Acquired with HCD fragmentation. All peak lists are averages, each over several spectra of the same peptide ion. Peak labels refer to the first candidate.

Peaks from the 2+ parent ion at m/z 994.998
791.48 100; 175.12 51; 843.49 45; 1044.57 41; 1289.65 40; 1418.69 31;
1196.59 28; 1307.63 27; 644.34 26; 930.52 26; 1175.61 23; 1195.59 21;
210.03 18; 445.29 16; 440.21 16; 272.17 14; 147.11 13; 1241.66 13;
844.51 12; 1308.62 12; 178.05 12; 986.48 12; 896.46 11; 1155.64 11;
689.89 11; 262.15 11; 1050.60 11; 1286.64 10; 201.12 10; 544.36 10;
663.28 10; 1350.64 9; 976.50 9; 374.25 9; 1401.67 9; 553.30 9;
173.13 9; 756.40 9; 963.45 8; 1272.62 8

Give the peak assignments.
175.12 [y1], 374.25 [y3], 440.21 [b5-H2O], 445.29 [y4], 544.36 [y5], 553.30 [b6-H2O], 843.49 [y8], 930.52 [y9], 986.48 [precursor-NH3++], 1044.57 [y10], 1175.61 [y11], 1272.62 [y12-NH3], 1289.65 [y12], 1401.67 [y13-NH3], 1418.69 [y13]

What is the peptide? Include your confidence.
1. ATIDGLENMNSPAMVAAKR: 0.99